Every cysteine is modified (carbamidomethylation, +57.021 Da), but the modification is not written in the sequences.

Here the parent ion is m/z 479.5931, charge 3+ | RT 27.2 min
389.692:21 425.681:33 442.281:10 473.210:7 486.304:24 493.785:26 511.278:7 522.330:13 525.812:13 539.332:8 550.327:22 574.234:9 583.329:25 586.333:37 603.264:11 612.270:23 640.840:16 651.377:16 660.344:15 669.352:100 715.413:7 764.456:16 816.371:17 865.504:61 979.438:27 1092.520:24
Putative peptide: VGDDGKTIEYLVK
How sure: 0.99
Formula: C64H105N15O22; Calculated monoisotopic mass: 1435.7559 Da; Explained intensity: 47%; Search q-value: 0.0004; Neutral mass: 1435.757 Da; Order not fixed by the main ion series: G5-K6, Y10-K13
Fragment assignments:
522.330 y4
651.377 y5
764.456 y6
865.504 y7
525.812 y9^2+
583.329 y10^2+
640.840 y11^2+
669.352 y12^2+
660.344 y12-H2O^2+

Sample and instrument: The sample was taken from Arabidopsis thaliana. Protein cleavage by trypsin. Mass spectrometer: Q Exactive.